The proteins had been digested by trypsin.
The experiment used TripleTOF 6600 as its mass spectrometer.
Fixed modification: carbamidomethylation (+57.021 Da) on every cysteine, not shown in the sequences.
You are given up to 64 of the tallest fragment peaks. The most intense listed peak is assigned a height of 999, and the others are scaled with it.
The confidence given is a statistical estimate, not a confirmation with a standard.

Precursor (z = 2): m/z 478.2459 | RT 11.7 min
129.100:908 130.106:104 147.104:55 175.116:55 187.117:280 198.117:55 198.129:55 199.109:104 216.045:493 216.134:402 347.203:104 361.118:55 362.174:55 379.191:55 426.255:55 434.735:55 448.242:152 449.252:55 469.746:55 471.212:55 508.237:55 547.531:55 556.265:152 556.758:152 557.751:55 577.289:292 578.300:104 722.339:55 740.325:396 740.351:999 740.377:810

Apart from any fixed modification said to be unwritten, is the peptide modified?
Nope.

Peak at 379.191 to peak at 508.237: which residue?
Between the peaks lies a gap of 129.046, matching glutamate (E), for which the residue mass is 129.043.

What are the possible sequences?
SKYETTAR
Confidence: confident
Alternative assignments: -

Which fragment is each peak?
175.12 y1+, 198.13 b2-H2O+, 199.11 b2-NH3+, 216.13 b2+, 347.20 y3+, 362.17 b3-NH3+, 379.19 b3+, 434.74 y7++, 448.24 y4+, 449.25 y4+ 13C, 469.75 p-NH3++, 508.24 b4+, 577.29 y5+, 578.30 y5+ 13C, 722.34 y6-H2O+, 740.35 y6+